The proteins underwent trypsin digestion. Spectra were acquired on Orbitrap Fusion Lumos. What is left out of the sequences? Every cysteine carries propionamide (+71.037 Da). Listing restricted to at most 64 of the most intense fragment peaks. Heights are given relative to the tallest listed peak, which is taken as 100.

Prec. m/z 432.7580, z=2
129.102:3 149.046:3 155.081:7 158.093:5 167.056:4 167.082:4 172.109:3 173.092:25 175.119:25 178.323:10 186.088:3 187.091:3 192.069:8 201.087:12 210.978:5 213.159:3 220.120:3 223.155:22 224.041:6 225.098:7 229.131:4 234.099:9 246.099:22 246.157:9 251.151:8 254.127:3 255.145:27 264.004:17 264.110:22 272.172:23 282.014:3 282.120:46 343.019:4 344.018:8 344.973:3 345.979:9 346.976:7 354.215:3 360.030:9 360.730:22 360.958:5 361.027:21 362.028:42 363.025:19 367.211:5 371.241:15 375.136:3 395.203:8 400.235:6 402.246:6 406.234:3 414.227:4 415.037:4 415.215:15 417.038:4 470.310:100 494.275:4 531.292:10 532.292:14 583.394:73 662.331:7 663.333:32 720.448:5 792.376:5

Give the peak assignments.
- y4, 470.310
- y5, 583.394
- b3, 282.120
- y2-NH3, 255.145
- y1, 175.119
- y2, 272.172
- y6^2+, 360.730
- b3-H2O, 264.110
- int(HI-CO), 223.155
- y3, 371.241
- b4, 395.203
- int(HI), 251.151
- int(SH), 225.098
- y1-NH3, 158.093
- y6, 720.448
- a4, 367.211
- b5, 494.275
- y3-NH3, 354.215
- a3, 254.127
- int(IV), 213.159

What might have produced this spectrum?
GSHIVVPR (prob. 99%)

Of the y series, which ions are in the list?
y1, y2, y3, y4, y5 and y6.

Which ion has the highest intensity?
mz=470.310; ion=y4; description=the last 4 residues (VVPR), charge 1+